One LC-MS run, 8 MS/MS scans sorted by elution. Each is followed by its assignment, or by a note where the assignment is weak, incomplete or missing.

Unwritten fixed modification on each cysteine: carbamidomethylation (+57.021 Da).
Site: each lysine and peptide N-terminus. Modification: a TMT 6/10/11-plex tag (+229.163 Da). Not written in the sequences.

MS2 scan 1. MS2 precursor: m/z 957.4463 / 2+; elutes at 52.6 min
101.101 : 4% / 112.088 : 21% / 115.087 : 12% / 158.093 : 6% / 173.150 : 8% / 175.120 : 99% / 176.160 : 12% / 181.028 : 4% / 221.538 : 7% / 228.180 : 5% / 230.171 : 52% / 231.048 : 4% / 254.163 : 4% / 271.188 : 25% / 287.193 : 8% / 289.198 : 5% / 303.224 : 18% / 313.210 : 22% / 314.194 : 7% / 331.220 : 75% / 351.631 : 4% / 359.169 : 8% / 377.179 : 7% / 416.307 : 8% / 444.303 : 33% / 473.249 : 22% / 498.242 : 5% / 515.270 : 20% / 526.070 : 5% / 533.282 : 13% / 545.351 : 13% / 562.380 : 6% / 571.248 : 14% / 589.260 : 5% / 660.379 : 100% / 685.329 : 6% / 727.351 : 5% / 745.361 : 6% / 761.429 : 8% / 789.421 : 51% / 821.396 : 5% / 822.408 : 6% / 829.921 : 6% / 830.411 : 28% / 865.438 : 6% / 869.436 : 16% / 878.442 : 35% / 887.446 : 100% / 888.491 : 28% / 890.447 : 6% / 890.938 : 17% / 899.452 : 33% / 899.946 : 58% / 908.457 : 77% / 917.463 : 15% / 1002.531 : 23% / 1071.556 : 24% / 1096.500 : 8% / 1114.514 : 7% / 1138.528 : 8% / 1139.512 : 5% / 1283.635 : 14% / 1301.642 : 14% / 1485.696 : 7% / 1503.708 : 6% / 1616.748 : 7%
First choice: TLTDEVNS(ph)PDSDRR (low, 55%); TLTDEVNSPDS(ph)DRR (low, 45%)
The peaks do not settle the modification site.
From protein: SWI/SNF complex subunit SMARCC2 (Smarcc2, Q6PDG5)
Precursor neutral mass: 1912.878 Da
Fragment matches (best match): {"b4": 660.379, "y1": 175.120, "precursor-H3PO4++": 908.457, "b1": 331.220, "tag ion": 230.171, "b5": 789.421, "b2": 444.303, "b6": 888.491, "b8-H3PO4": 1071.556, "b7": 1002.531, "y2-H2O": 313.210, "immonium R-NH3": 112.088, "y4-H2O": 515.270, "a1": 303.224, "b10-H3PO4": 1283.635, "internal PDSDR": 571.248, "b3": 545.351, "y4": 533.282, "a2": 416.307, "internal SDR": 359.169, "a5": 761.429, "b12-H3PO4": 1485.696, "y2-NH3": 314.194, "y1-NH3": 158.093, "y6": 745.361, "b13-H3PO4++": 821.396, "y6-H2O": 727.351}

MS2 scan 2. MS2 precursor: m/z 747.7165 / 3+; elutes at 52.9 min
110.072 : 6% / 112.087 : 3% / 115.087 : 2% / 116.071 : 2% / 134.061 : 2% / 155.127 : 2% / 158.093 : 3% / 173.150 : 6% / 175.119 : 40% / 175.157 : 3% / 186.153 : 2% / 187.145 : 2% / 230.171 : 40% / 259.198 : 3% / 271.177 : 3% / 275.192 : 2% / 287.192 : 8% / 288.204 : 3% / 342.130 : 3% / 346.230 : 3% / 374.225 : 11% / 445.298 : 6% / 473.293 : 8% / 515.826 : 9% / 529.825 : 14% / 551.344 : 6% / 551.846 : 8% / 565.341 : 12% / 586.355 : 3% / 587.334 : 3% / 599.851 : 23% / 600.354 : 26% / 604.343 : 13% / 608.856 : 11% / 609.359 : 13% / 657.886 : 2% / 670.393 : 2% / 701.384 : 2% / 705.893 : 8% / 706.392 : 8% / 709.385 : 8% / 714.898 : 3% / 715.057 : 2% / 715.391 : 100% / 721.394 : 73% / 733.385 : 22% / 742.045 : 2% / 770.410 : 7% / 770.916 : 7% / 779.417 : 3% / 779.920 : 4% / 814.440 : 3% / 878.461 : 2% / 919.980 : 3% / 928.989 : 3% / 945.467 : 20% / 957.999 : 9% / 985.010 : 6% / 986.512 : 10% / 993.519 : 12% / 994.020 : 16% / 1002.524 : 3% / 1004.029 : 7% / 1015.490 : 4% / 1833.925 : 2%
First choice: GSVNGGKAS(ph)PDESQTLR (high, 99%)
From protein: Disks large-associated protein 1 (Dlgap1, Q9D415)
Precursor neutral mass: 2240.128 Da
Residues the ladder does not order: P10-D11, S13-T15
Fragment matches: {"y1": 175.119, "tag ion": 230.171, "b9-H3PO4++ 13C": 600.354, "b9-H3PO4++": 599.851, "y6": 733.385, "y8": 945.467, "b7++": 529.825, "y5": 604.343, "b8++": 565.341, "b2": 374.225, "b11-H3PO4++ 13C": 706.392, "b1": 287.192, "b3": 473.293, "b11-H3PO4++": 705.893, "b12-H3PO4++ 13C": 770.916, "b12-H3PO4++": 770.410, "a3": 445.298, "y2-NH3": 271.177, "b4": 587.334, "y1-NH3": 158.093, "a2": 346.230, "y2": 288.204, "internal NGGK": 586.355, "a1": 259.198, "y16-H3PO4++": 928.989, "internal PDE": 342.130, "immonium R-NH3": 112.087, "precursor-NH3+++": 742.045, "b6": 701.384, "precursor-H3PO4+++": 715.057}

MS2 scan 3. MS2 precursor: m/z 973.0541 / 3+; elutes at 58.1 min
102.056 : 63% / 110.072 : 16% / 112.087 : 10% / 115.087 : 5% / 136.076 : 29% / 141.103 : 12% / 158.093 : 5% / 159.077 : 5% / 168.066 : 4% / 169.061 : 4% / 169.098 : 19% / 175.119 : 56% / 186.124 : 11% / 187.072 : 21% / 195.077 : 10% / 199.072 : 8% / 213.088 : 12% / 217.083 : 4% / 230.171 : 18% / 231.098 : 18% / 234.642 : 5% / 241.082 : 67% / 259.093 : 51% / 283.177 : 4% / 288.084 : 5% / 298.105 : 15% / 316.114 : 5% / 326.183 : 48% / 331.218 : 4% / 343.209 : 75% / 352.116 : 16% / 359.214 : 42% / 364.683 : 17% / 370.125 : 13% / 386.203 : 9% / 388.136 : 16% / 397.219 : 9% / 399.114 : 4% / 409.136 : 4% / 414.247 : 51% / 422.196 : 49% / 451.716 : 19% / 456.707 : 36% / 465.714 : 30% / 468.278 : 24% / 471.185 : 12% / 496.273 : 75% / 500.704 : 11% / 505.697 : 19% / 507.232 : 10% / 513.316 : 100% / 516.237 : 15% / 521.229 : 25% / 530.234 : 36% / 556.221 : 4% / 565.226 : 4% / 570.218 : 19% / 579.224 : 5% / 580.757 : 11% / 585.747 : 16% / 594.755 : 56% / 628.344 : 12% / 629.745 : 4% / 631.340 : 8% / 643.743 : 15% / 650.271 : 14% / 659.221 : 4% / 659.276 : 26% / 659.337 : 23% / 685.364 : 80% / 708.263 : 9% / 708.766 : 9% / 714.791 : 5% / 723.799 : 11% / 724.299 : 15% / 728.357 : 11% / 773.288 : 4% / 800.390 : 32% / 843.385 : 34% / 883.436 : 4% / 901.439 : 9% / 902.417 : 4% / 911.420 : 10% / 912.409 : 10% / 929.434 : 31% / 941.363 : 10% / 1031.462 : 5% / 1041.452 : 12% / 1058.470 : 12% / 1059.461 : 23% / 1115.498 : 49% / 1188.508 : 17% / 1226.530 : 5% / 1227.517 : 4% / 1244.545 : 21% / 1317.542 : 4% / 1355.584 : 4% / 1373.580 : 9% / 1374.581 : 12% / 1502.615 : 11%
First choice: EHYS(ph)DSEEEEEEGEEDGDVAPAR (high, 99%)
From protein: Inner nuclear membrane protein Man1 (Lemd3, Q9WU40)
Precursor neutral mass: 2916.140 Da
Residues the ladder does not order: S4-D5, S6-E7, P21-A22
Fragment matches: {"y5": 513.316, "y7": 685.364, "y3": 343.209, "b2": 496.273, "internal EE-H2O": 241.082, "immonium E": 102.056, "b8-H3PO4++": 594.755, "y1": 175.119, "y4": 414.247, "internal EE": 259.093, "b5-H3PO4++": 422.196, "y11": 1115.498, "y3-NH3": 326.183, "b1": 359.214, "b7-H3PO4++": 530.234, "y9-NH3++": 456.707, "b5-H3PO4": 843.385, "y8": 800.390, "y9": 929.434, "b6-H3PO4++": 465.714, "immonium Y": 136.076, "b9-H3PO4++": 659.276, "y10-NH3++": 521.229, "a2": 468.278, "b7-H3PO4": 1059.461, "b3": 659.337, "internal EG": 187.072, "y12": 1244.545, "b6-H2O++": 505.697, "b7-H2O++": 570.218, "internal AP": 169.098, "internal EE-CO": 231.098, "tag ion": 230.171, "b8-H3PO4": 1188.508, "b4-H3PO4++": 364.683, "internal EEE": 388.136, "immonium H": 110.072, "internal EEG-H2O": 298.105, "b10-H3PO4++ 13C": 724.299, "b8++": 643.743, "internal EEE-H2O": 370.125, "b5++": 471.185, "internal AP-CO": 141.103, "y10-NH3": 1041.452, "y13 13C": 1374.581, "y10": 1058.470, "y6": 628.344, "b10-H3PO4++": 723.799, "b4-H3PO4": 728.357, "y14": 1502.615, "b5": 941.363, "y9-NH3": 912.409, "y9-H2O": 911.420, "immonium R-NH3": 112.087, "y13": 1373.580, "y4-NH3": 397.219, "b9++ 13C": 708.766, "b9++": 708.263, "internal SE-H2O": 199.072, "a3": 631.340, "internal EEG": 316.114, "y1-NH3": 158.093, "internal EG-CO": 159.077, "y12-H2O": 1226.530, "internal DGD": 288.084, "b7++": 579.224, "internal SE": 217.083, "y13-H2O": 1355.584, "a1": 331.218, "b9-H3PO4": 1317.542, "internal EG-H2O": 169.061, "y12-NH3": 1227.517}

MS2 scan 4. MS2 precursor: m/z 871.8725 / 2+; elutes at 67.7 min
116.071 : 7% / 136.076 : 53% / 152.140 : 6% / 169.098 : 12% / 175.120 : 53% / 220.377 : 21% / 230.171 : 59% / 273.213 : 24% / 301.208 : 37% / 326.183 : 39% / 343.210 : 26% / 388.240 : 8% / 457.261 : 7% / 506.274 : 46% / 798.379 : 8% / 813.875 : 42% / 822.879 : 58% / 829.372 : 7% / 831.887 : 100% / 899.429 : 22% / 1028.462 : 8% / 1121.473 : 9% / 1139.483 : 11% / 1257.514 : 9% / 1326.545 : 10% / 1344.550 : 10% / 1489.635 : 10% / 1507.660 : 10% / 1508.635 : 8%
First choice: ASS(ph)CETYEYPAR (high, 98%)
From protein: GRB2-associated-binding protein 2 (Gab2, Q9Z1S8)
Precursor neutral mass: 1741.730 Da
Residues the ladder does not order: S3-C4, Y7-E8, P10-A11
Fragment matches: {"tag ion": 230.171, "precursor-H3PO4++": 822.879, "y1": 175.120, "immonium Y": 136.076, "y4": 506.274, "y3-NH3": 326.183, "b1": 301.208, "y3": 343.210, "a1": 273.213, "y7": 899.429, "internal PA": 169.098, "b8-H3PO4": 1139.483, "y11-H3PO4": 1344.550, "y10-H3PO4": 1257.514, "y8": 1028.462, "b2": 388.240, "y6": 798.379, "b3-H3PO4": 457.261}

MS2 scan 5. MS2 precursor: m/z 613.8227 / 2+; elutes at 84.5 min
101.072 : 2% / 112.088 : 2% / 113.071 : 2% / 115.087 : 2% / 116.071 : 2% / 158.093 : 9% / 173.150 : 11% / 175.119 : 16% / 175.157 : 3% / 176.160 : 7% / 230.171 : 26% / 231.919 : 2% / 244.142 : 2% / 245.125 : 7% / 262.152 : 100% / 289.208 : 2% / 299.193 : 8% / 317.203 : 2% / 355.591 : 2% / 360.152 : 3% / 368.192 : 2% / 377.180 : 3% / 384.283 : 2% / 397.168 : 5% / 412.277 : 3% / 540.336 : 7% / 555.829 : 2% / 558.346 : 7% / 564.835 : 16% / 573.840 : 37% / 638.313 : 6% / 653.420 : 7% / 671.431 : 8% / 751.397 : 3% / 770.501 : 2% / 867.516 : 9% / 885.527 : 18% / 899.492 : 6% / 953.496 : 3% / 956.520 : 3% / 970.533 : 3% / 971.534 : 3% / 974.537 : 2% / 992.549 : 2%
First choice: S(ph)LQLVDSR (high, 99%)
From protein: Dedicator of cytokinesis protein 5 (Dock5, B2RY04)
Precursor neutral mass: 1225.631 Da
Residues the ladder does not order: L2-Q3
Fragment matches: {"y2": 262.152, "tag ion": 230.171, "y1": 175.119, "precursor-H3PO4++": 564.835, "b6-H3PO4": 867.516, "y1-NH3": 158.093, "y2-NH3": 245.125, "b3-H3PO4": 540.336, "b4-H3PO4": 653.420, "b3": 638.313, "b1": 397.168, "b4": 751.397, "b2-H3PO4": 412.277, "y3": 377.180, "y3-NH3": 360.152, "immonium R-NH3": 112.088, "y2-H2O": 244.142, "immonium Q": 101.072}

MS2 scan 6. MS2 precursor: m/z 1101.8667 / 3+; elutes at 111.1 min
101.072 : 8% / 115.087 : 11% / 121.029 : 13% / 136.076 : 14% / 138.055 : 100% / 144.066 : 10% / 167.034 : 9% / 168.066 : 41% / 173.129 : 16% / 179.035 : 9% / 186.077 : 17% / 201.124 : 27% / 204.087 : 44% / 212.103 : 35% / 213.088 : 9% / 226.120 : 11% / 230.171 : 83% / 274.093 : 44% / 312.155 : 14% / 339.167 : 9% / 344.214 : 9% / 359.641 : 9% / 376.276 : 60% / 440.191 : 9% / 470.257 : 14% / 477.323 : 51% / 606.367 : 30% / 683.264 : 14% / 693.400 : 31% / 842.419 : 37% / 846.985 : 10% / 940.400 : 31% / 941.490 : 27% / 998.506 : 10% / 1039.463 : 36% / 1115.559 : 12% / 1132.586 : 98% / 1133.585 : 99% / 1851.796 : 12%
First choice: NGS(ph)DSGLVGSGSSISDLESLPNNNSETK (fairly high, 85%)
From protein: Interferon gamma receptor 1 (Ifngr1, P15261)
Precursor neutral mass: 3302.578 Da
Residues the ladder does not order: G2-D4, S5-L7, G9-L20, P21-N24
Fragment matches: {"y8 13C": 1133.585, "y8": 1132.586, "tag ion": 230.171, "y1": 376.276, "y2": 477.323, "b7-H3PO4": 842.419, "b8": 1039.463, "internal PN": 212.103, "y4": 693.400, "b7": 940.400, "y3": 606.367, "internal SI": 201.124, "b8-H3PO4": 941.490, "internal SI-CO": 173.129, "b3-H3PO4": 470.257, "b4": 683.264, "y8-NH3": 1115.559, "b9-H3PO4": 998.506, "internal PNNN": 440.191, "b1": 344.214}

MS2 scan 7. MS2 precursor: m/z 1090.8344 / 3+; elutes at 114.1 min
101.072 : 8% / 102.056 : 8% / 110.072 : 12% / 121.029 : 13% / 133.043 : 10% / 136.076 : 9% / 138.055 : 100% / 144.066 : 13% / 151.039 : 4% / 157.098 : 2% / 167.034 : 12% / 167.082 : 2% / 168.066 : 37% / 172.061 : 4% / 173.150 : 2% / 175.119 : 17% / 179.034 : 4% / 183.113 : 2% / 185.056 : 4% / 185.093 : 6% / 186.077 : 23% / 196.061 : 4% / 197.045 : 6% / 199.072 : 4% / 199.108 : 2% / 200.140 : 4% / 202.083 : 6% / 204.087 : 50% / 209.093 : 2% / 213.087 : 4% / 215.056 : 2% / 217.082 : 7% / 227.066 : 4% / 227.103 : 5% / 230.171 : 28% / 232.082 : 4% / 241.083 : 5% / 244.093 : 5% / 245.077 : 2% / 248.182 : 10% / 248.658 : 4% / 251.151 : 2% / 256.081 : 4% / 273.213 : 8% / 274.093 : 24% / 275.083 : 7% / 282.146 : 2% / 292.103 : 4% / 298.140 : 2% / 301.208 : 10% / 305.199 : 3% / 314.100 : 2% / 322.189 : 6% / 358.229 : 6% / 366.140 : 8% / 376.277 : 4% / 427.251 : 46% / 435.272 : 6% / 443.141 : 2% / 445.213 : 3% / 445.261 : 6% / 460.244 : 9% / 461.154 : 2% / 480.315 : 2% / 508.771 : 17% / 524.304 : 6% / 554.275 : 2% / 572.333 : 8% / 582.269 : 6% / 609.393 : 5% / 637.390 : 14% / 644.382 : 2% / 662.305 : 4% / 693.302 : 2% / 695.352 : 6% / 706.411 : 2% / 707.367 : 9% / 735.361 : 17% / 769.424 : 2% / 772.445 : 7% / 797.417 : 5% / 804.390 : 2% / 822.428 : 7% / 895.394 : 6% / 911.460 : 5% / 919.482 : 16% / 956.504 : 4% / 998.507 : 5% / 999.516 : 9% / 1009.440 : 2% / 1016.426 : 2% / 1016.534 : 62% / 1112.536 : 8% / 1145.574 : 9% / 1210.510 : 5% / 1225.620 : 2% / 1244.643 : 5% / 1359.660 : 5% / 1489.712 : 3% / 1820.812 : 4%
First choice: AGS(ph)PLCNSNLQDSEEDVEPPSYHLFR (high, 99%)
From protein: Rho GTPase-activating protein 35 (Arhgap35, Q91YM2)
Precursor neutral mass: 3269.481 Da
Residues the ladder does not order: S3-L5, S8-N9, L10-D16, S21-Y22
Fragment matches: {"y8": 1016.534, "b3-H3PO4": 427.251, "tag ion": 230.171, "b5": 735.361, "y8++": 508.771, "y1": 175.119, "y7": 919.482, "b5-H3PO4": 637.390, "immonium H": 110.072, "immonium C(cam)": 133.043, "b1": 301.208, "y9": 1145.574, "immonium Y": 136.076, "y7++": 460.244, "y8-NH3": 999.516, "a5": 707.367, "immonium E": 102.056, "b9-H3PO4": 1112.536, "y4": 572.333, "immonium Q": 101.072, "a1": 273.213, "y6": 822.428, "b4-H3PO4": 524.304, "internal PPSYH": 582.269, "b2": 358.229, "b6": 895.394, "y3": 435.272, "internal PPSYHL": 695.352, "y2": 322.189, "b6-H3PO4": 797.417, "b7-H3PO4": 911.460, "y10": 1244.643, "b9": 1210.510, "internal PPSY": 445.213, "internal PPS": 282.146, "b10-H3PO4": 1225.620, "internal DSEE": 461.154, "b7": 1009.440}

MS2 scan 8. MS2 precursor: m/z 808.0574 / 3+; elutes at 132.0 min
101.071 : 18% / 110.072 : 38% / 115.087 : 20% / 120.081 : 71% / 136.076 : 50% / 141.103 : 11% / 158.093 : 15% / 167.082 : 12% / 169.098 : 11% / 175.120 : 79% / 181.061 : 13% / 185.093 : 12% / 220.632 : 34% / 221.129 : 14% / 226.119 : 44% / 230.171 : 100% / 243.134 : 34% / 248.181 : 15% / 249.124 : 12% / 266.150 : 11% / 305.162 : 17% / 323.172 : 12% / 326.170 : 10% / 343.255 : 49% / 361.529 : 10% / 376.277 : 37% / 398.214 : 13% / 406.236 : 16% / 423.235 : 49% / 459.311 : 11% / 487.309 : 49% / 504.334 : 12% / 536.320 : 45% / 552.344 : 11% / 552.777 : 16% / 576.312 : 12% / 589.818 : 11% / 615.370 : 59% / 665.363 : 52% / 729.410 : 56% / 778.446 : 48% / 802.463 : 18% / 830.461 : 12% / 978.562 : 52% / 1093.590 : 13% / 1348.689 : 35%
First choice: LSGQNTM(ox)GS(ph)QDSLLEITFR (fairly high, 90%); LSGQNT(ph)M(ox)GSQDSLLEITFR (very low, 5%)
The peaks do not settle the modification site.
From protein: Carboxyl-terminal PDZ ligand of neuronal nitric oxide synthase protein (Nos1ap, Q9D3A8)
Precursor neutral mass: 2421.150 Da
Residues the ladder does not order: S2-G3, M7-Q10, S12-L13, T17-F18
Fragment matches (best match): {"tag ion": 230.171, "y1": 175.120, "immonium F": 120.081, "b4": 615.370, "b5": 729.410, "y8": 978.562, "y5": 665.363, "b3": 487.309, "y3": 423.235, "b1": 343.255, "y6": 778.446, "y4": 536.320, "internal LE": 243.134, "a6": 802.463, "immonium Q": 101.071, "y2-NH3": 305.162, "y1-NH3": 158.093, "internal TF-CO": 221.129, "y9": 1093.590, "internal TF": 249.124, "b6": 830.461, "a3": 459.311}

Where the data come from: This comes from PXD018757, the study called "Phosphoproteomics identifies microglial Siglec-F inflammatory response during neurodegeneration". This one is from Mus musculus. Sample conditions: method: TMT labelled, phosphopeptide enrichment, LC-MS/MS. The enzyme used for digestion was trypsin. Fragmented using HCD.